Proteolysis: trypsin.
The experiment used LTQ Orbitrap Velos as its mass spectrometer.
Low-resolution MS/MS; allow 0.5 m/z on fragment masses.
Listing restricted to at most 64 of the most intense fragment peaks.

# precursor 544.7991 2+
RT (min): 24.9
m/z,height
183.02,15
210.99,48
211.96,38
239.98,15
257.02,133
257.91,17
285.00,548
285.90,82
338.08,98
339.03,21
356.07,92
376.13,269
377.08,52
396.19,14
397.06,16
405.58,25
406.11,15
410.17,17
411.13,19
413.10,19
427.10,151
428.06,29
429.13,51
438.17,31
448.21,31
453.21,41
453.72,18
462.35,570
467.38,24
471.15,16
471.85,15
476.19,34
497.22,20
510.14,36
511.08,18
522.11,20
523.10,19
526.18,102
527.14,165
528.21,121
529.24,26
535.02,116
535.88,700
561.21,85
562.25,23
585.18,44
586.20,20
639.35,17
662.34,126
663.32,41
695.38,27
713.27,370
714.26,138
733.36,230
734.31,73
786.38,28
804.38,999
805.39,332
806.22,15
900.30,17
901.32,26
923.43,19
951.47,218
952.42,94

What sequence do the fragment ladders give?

The neutral mass of the precursor (m/z 544.7991, 2+) is 1087.584 Da.

Start at 19.018 (water plus a proton) and follow the y series from the C-terminus:
y? 376.13: +357.11 = a gap, left open
y? 561.21: +185.08 = a mass that would fit A + N, or G + K/Q
y? 662.34: +101.13 = T
y? 733.36: +71.02 = A
y? 804.38: +71.02 = A
y? 951.47: +147.09 = F
Last y ion to MH+: 137.12 = H

b ladder, read from the N-terminal end, beginning with a proton (1.007):
b2 285.00: +283.99 = a mass that would fit F + H, or H + M(+15.99), or K/Q + R
b3 356.07: +71.07 = A
b4 427.10: +71.03 = A
b5 528.21: +101.11 = T
b6 585.18: +56.97 = G
b7 713.27: +128.09 = K/Q
b9 923.43: +210.16 = a mass that would fit L/I + P
From the last b ion up to MH+ less water: 147.15 = F

Together the steps give HFAATG(K/Q)<gap 210.16>F, with each open stretch written as its mass.

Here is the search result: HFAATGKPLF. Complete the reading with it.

Gap 210.16 -> PL (210.137)
The whole peptide comes to 1087.581 Da, against 1087.584 measured.

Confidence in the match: secure
Ion assignments: a2 (257.02) | b2 (285.00) | b3-H2O (338.08) | b3 (356.07) | y3 (376.13) | y3 iso1 (377.08) | b4 (427.10) | b4 iso1 (428.06) | b9^2 (462.35) | y9^2 (476.19) | b5-H2O (510.14) | b5 (528.21) | b5 iso1 (529.24) | parent-H2O^2 (535.88) | y5 (561.21) | y5 iso1 (562.25) | b6 (585.18) | b6 iso1 (586.20) | y6 (662.34) | y6 iso1 (663.32) | b7-H2O (695.38) | b7 (713.27) | b7 iso1 (714.26) | y7 (733.36) | y7 iso1 (734.31) | y8-H2O (786.38) | y8 (804.38) | y8 iso1 (805.39) | b9 (923.43) | y9 (951.47) | y9 iso1 (952.42)